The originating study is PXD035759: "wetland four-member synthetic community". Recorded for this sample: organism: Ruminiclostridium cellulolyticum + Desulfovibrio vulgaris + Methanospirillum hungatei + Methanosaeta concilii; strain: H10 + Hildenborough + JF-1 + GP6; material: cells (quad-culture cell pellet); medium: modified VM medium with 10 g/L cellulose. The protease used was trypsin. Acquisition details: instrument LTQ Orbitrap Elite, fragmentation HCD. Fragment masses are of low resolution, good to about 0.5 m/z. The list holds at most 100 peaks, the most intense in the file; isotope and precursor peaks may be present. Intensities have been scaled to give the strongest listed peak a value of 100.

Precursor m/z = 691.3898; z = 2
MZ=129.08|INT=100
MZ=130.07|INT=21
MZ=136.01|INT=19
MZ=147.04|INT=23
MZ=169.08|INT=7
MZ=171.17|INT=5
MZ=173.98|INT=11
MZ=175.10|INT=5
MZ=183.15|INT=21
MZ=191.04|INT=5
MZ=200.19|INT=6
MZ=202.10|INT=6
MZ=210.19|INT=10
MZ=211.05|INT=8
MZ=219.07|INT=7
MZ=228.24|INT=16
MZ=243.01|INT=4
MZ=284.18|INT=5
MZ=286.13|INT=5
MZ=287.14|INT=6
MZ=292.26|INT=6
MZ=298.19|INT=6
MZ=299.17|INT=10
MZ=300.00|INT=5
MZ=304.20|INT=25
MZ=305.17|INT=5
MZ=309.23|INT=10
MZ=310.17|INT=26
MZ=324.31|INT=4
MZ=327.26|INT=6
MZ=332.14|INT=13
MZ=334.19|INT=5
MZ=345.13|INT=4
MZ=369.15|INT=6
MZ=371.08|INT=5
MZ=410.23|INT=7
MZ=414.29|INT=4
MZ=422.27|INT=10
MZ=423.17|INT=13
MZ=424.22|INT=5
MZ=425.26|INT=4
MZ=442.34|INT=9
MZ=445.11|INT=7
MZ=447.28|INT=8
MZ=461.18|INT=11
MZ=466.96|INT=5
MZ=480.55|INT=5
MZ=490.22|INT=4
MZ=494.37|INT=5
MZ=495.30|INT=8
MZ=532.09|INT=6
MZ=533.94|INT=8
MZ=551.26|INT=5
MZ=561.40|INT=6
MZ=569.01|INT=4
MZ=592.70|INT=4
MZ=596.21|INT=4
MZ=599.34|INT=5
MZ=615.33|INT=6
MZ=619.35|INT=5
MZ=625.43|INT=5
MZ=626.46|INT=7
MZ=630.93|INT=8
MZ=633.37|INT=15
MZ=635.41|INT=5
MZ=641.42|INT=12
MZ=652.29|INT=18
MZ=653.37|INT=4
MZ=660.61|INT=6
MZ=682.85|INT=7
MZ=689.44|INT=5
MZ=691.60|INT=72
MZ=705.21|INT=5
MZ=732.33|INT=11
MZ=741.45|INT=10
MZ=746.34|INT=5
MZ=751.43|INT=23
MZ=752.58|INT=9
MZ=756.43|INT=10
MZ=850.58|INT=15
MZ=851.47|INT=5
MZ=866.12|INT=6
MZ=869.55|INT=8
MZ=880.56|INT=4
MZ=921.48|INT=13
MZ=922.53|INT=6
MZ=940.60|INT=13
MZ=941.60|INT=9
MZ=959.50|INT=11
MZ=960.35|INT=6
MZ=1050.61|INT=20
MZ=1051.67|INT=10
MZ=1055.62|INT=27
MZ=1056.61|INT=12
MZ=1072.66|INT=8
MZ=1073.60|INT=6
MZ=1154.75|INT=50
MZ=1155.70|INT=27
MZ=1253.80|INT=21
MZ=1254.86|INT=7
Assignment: QVYTKIPELYK, 75%; alternatively PLVKKYDDLYK, 15%
Observed mass: 1380.765 Da
Ions assigned (first sequence): 129.08: y1-H2O | 1154.75: y9 | 1055.62: b9-NH3 | 1155.70: y9 isotope | 310.17: y2 | 147.04: y1 | 1253.80: y10 | 136.01: imm Y | 228.24: b2 | 423.17: y3 | 1056.61: b9-NH3 isotope | 959.50: b8 | 210.19: b2-H2O | 1072.66: b9 | 1254.86: y10 isotope | 200.19: a2 | 1073.60: b9 isotope | 960.35: b8 isotope | 424.22: y3 isotope